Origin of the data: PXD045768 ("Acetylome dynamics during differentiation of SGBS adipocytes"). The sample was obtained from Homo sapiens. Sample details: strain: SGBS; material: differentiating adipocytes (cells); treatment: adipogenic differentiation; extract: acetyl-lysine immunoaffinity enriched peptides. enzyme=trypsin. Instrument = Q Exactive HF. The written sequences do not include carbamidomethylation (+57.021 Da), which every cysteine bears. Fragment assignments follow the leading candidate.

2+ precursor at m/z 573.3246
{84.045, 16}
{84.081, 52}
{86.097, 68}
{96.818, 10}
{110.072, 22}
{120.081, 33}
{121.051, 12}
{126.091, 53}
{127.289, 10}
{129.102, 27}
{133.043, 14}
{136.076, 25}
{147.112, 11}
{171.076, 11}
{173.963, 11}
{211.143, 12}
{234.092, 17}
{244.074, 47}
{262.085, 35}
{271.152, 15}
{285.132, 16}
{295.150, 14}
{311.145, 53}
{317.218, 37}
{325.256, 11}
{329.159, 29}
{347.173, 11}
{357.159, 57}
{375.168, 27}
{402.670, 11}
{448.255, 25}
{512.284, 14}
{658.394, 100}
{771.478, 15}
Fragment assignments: y1 147.112, y2 317.218, y3 448.255, y5 658.394, y6 771.478, b2 262.085, b3 375.168, y1-H2O 129.102, b2-H2O 244.074, b3-H2O 357.159, a1 133.043, a2 234.092, a3 347.173, internal IP 211.143, K-NH3 immonium 84.081, L/I immonium 86.097, K(ac)-NH3 immonium 126.091
Putative IDs:
1. CTIIPLMK[Acetyl]K (prob. 99%)
Formula: C51H92N12O13S2
Calculated monoisotopic mass: 1144.6348 Da
Precursor error: -0.2 ppm
Intensity explained: 66%
Cleavages seen: 6 of 8
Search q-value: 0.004
Protein's organism: Homo sapiens
Specificity: one end was not made by the enzyme